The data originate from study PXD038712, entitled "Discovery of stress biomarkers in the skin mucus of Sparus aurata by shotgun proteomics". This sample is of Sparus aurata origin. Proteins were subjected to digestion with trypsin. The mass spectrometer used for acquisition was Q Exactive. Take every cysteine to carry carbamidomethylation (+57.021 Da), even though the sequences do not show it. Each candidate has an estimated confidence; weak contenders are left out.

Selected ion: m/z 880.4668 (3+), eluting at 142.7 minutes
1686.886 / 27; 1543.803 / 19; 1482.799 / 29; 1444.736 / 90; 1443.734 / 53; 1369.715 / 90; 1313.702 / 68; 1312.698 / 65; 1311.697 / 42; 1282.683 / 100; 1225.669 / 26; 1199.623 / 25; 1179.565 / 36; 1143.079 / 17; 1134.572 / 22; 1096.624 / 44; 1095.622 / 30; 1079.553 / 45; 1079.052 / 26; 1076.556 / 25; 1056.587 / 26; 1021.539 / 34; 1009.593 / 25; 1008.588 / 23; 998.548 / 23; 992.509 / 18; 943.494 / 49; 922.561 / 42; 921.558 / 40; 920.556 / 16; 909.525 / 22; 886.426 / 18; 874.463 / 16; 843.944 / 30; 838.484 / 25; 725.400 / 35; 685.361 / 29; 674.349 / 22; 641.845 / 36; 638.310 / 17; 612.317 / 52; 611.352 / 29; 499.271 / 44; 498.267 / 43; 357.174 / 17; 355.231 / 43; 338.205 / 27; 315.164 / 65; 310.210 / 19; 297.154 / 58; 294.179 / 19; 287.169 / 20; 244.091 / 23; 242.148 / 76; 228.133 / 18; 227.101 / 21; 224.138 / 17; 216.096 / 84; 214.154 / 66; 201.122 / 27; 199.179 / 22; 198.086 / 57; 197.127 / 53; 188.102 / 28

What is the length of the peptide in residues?
24 residues in total.

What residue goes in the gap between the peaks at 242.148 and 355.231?
Measured gap 113.083 versus residue mass 113.084: a match to leucine or isoleucine (L/I).

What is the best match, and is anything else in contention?
- QLLQDGVAQGFISPEFALLGHRDK | 99%

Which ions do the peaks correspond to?
201.122 [int. IS], 214.154 [a2+], 216.096 [int. QD-CO], 224.138 [b2-H2O+], 227.101 [int. PE], 228.133 [int. GVA], 242.148 [b2+], 244.091 [int. QD], 338.205 [b3-NH3+], 355.231 [b3+], 357.174 [int. LQD], 612.317 [y5+], 638.310 [b6-NH3+], 641.845 [y11++], 685.361 [y12++], 725.400 [y6+], 838.484 [y7+], 843.944 [y15++], 874.463 [prec-H2O+++], 909.525 [y8+], 943.494 [y17++], 992.509 [b10-H2O+], 1021.539 [y19++], 1056.587 [y9+], 1079.052 [y20++], 1079.553 [y20++ M+1], 1134.572 [y21-NH3++], 1143.079 [y21++], 1199.623 [y22++], 1282.683 [y11+], 1369.715 [y12+], 1482.799 [y13+], 1686.886 [y15+]